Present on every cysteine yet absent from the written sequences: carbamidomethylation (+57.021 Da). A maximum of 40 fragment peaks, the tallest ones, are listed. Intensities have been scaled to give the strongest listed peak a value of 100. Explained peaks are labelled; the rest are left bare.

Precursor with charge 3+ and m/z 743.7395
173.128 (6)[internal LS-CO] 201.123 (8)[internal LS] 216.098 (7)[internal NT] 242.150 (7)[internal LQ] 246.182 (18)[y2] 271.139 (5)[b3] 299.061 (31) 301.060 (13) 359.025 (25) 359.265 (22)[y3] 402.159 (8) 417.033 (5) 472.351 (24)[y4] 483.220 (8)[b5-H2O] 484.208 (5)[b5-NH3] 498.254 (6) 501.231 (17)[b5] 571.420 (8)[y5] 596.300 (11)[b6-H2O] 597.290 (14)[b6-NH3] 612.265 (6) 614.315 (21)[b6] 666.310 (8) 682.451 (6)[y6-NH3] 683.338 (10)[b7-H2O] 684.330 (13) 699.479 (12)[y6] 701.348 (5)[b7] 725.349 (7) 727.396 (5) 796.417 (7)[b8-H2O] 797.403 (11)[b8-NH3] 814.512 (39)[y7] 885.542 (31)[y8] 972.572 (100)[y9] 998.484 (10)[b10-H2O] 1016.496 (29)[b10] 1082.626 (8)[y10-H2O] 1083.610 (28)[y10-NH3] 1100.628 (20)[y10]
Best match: VGNTELSISN[Deamidated]LQSADQVLLVK [moderate] or VGNTELSISNLQSADQVLLVK with an M+1 precursor [very low]
The 1 Da shift has two readings: isotope or deamidation.
Protein: T9SS sorting signal type C domain-containing protein (SAMN05444388_1341, A0A1M5WDX0); Position in protein: 426-446; Taxon: Flavobacterium johnsoniae

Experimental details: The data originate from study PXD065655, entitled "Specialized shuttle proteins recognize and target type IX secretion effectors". Organism: Flavobacterium johnsoniae. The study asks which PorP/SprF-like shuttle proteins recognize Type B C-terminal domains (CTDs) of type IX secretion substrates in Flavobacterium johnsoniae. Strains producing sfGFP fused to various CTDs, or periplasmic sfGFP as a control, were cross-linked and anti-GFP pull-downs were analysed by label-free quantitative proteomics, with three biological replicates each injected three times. The proteins underwent trypsin digestion. Acquired on Q Exactive Plus. The peak lists were processed by MaxQuant, which moves fragments of known charge to their 1+ m/z.